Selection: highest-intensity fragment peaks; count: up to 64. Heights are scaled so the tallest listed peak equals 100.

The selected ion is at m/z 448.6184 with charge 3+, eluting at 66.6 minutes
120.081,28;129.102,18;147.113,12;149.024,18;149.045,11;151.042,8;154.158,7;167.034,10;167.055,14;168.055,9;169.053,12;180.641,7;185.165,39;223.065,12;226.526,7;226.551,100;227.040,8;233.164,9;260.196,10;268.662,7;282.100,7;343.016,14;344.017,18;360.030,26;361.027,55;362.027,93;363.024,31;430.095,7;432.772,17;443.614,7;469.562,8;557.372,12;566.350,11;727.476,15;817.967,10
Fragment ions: y(1) 147.11, y(2) 260.20, y(5) 557.37, y(7) 727.48, y(8)^2 432.77, y(11)^2 566.35, y(1)-H2O 129.10, a(2) 185.17
Best match: VIGPLHGLPISLK
Reliability: near certain
Next best: nothing close
Elemental formula: C64H110N16O15
Monoisotopic mass: 1342.8337 Da
Precursor mass error: -0.2 ppm
Backbone bonds with an ion: 6 of 12
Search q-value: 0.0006
Protein match: amidase (FOMPIDRAFT_1113035, S8EMD2)
Location: 120-132

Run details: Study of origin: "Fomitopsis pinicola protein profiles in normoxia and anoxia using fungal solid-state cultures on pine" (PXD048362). Organism of origin: Fomitopsis pinicola. The digest was prepared with trypsin. Measurements were performed with Orbitrap Exploris 480 as the instrument.